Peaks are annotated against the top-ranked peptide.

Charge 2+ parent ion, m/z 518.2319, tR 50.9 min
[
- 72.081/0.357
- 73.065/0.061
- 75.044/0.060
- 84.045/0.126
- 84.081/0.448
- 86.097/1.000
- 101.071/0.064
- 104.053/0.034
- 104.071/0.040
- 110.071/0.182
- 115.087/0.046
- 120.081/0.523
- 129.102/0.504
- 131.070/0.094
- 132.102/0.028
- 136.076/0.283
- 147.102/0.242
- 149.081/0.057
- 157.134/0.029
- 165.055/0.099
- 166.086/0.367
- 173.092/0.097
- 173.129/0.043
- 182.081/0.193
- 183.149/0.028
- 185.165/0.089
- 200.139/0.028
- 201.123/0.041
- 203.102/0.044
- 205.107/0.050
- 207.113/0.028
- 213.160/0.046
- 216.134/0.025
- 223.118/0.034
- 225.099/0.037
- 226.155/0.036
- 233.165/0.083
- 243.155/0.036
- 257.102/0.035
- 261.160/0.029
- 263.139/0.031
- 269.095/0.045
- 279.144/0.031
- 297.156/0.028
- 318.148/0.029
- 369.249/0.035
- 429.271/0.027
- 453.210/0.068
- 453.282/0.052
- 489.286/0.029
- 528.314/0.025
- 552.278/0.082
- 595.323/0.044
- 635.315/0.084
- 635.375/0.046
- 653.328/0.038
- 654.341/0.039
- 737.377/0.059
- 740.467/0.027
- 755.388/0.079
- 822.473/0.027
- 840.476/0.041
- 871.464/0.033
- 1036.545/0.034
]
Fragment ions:
  166.086 y1
  269.095 y2
  225.099 b2
  453.210 b4
  552.278 b5
  653.328 b6
  635.315 b6-18
  72.081 Imm-V
  84.045 Imm-E-18
  110.071 Imm-H
  120.081 Imm-F
Top hit: HSVEVTNCF - 0.99
Molecular formula: C44H66N12O15S
Calculated monoisotopic mass: 1034.4491 Da
Precursor error: +0.1 ppm
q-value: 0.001
From protein: Eukaryotic translation initiation factor 3 subunit F (EIF3F, O00303)
Protein's organism: Homo sapiens
Stretches of unproven order: H1-S2, V3-E4

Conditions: Species in the dataset: Homo sapiens and Human immunodeficiency virus 1. The sample: strain: CD4.221-C*12:02; material: B lymphoblastoid cells; treatment: HIV-1 NL4-3 PolV472A infection; genotype: virus Pol V472A mutant; time: 3 days post infection; extract: HLA class I peptides (W6/32 immunoprecipitation); fraction: even fraction pool. Prep note: protease digestion skipped. For these measurements the instrument was Q Exactive HF.